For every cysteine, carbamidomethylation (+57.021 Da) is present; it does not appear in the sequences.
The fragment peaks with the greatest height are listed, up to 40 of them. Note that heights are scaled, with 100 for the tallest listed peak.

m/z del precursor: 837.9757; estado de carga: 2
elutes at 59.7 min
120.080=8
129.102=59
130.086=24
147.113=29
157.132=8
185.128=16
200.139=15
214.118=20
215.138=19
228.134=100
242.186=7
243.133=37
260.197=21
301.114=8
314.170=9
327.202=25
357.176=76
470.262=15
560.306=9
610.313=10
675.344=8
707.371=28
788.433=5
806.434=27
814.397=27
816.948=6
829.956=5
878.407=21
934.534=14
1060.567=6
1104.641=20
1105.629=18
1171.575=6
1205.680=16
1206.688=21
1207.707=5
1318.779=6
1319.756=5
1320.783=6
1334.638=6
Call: [Carbamyl]-ALELTGLKVFGNEIK - 0.99
Mods: carbamylation on the N-terminus
Molecular formula: C76H127N19O23
Cleavages seen: 10 of 14
From protein: Nucleolin (NCL, P19338)
Residues: 363-377
Species: Homo sapiens
Observed mass: 1673.937 Da
Order not shown by the fragments: A1-L2, G6-L7, G11-E13
Matched peaks: 120.080 = imm(F), 129.102 = y1-H2O, 130.086 = y1-NH3, 147.113 = y1, 200.139 = a2, 215.138 = internal LT, 228.134 = b2, 242.186 = y2-H2O, 243.133 = internal LE, 260.197 = y2, 301.114 = internal GNE, 357.176 = b3, 470.262 = b4, 560.306 = y5, 610.313 = b6-H2O, 707.371 = y6, 788.433 = y7-H2O, 806.434 = y7, 934.534 = y8, 1104.641 = y10, 1205.680 = y11, 1206.688 = y11 iso1, 1318.779 = y12

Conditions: Sampled organism(s): Homo sapiens. Experimental condition: material: lung tissue; clinical group: adjacent non-tumor lung; method: label-free LC-MS/MS, Q Exactive, basic reversed-phase fractionation; fraction: bRPLC fraction 12. Protein cleavage by trypsin. MS/MS fragmentation: HCD.